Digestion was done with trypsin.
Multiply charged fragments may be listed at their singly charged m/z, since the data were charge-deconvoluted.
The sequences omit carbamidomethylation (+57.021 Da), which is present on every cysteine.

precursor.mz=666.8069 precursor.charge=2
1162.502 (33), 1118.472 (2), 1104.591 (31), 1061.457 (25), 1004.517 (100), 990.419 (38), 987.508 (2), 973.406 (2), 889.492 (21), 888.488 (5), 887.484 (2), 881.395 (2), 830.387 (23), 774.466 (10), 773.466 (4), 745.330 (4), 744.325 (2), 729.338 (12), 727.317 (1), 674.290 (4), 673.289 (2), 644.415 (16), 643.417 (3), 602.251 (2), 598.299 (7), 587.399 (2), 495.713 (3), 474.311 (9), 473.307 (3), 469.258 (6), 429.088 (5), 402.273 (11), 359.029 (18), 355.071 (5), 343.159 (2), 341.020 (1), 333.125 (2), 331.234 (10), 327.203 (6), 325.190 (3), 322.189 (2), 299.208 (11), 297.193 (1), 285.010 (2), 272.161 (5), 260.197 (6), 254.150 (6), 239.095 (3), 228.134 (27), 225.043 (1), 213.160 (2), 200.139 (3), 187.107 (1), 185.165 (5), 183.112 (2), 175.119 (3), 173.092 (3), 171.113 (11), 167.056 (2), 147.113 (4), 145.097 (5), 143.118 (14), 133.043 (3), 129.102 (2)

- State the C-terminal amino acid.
  That is arginine (R).

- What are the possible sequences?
  AVTACTMEFFR
Estimated probability: 99%

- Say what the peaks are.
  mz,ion
175.119,y1
322.189,y2
469.258,y3
598.299,y4
729.338,y5
830.387,y6
990.419,y7
495.713,y7++
1061.457,y8
1162.502,y9
171.113,b2
272.161,b3
254.150,b3-H2O
325.190,b4-H2O
143.118,a2
333.125,TAC internal
133.043,imm. C(cam)